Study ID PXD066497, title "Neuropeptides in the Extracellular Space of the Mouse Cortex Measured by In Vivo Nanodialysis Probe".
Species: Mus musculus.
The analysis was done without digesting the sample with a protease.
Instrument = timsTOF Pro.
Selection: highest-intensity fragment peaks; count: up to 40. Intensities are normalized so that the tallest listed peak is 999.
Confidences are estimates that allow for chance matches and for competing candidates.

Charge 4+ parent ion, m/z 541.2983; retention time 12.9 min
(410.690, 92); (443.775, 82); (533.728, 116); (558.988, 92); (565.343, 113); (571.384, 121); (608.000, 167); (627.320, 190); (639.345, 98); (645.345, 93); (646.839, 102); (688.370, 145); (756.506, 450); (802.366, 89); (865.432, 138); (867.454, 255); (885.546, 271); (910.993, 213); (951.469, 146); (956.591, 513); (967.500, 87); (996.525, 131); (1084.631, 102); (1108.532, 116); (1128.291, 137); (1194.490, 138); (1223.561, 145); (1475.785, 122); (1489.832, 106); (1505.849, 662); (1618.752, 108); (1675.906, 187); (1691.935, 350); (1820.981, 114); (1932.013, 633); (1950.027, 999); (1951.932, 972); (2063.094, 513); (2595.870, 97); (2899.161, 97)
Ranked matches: {"VIEEWGRAHQAEGKVRLLA": 0.99}
Modifications: none
Molecular formula: C96H156N30O27
Calculated monoisotopic mass: 2161.1756 Da
Error: -5.3 ppm
Cleavages seen: 10 of 18
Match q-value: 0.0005
Protein match: Peroxiredoxin-5, mitochondrial (Prdx5, P99029)
Stretches of unproven order: G6-H9, G13-K14, V15-A19
Peak labels: 571.38 = y5; 688.37 = y18^3+; 756.51 = y7; 885.55 = y8; 910.99 = y16^2+; 956.59 = y9; 1084.63 = y10; 1505.85 = y14; 1691.94 = y15; 1820.98 = y16; 1932.01 = y17-18; 1950.03 = y17; 2063.09 = y18